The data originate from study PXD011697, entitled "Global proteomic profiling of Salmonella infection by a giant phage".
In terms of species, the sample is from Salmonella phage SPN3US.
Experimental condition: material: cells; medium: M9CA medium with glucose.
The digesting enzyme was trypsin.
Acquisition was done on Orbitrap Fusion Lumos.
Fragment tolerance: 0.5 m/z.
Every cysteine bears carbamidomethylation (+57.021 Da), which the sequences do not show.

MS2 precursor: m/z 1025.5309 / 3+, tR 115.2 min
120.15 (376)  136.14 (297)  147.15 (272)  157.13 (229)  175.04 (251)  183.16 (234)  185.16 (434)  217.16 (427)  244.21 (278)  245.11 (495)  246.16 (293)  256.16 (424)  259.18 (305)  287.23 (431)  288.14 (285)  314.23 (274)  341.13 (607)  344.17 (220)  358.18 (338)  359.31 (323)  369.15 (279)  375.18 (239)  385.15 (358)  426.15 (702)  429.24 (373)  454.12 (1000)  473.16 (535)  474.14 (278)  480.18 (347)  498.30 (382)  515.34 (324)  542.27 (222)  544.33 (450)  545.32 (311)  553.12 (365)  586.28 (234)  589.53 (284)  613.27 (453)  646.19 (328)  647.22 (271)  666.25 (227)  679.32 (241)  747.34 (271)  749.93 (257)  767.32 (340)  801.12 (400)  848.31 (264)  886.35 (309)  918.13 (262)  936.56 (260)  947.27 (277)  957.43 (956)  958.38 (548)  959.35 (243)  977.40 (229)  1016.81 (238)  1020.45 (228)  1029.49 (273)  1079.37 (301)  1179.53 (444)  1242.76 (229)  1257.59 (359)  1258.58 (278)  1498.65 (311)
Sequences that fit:
  AIALEPDLIM(+15.99)FDEPFVGQDPITMGVLVK: near certain, 99%
Mods: oxidation on M10; Formula: C141H224N30O42S2; Theoretical neutral mass: 3073.5756 Da; Explained intensity: 30%; Measured neutral mass: 3073.571 Da; Residues whose order the peaks leave open: A1-I2, P6-I9, F11-E13, P14-F15, G17-D19, P20-I21, G24-V27
Peak identities:
120.15 (376)(F immonium)  136.14 (297)(?)  147.15 (272)(y1)  157.13 (229)(a2)  175.04 (251)(?)  183.16 (234)(?)  185.16 (434)(b2)  217.16 (427)(?)  244.21 (278)(?)  245.11 (495)(?)  246.16 (293)(?)  256.16 (424)(b3)  259.18 (305)(?)  287.23 (431)(?)  288.14 (285)(?)  314.23 (274)(?)  341.13 (607)(?)  344.17 (220)(?)  358.18 (338)(?)  359.31 (323)(?)  369.15 (279)(b4)  375.18 (239)(?)  385.15 (358)(?)  426.15 (702)(?)  429.24 (373)(?)  454.12 (1000)(?)  473.16 (535)(?)  474.14 (278)(?)  480.18 (347)(?)  498.30 (382)(b5)  515.34 (324)(y5)  542.27 (222)(b10++)  544.33 (450)(?)  545.32 (311)(?)  553.12 (365)(?)  586.28 (234)(?)  589.53 (284)(?)  613.27 (453)(?)  646.19 (328)(y6)  647.22 (271)(?)  666.25 (227)(?)  679.32 (241)(y13++)  747.34 (271)(y7)  749.93 (257)(?)  767.32 (340)(?)  801.12 (400)(y15++)  848.31 (264)(?)  886.35 (309)(?)  918.13 (262)(?)  936.56 (260)(b9)  947.27 (277)(?)  957.43 (956)(y9)  958.38 (548)(y9 isotope)  959.35 (243)(?)  977.40 (229)(?)  1016.81 (238)(?)  1020.45 (228)(?)  1029.49 (273)(?)  1079.37 (301)(?)  1179.53 (444)(?)  1242.76 (229)(?)  1257.59 (359)(y12)  1258.58 (278)(y12 isotope)  1498.65 (311)(?)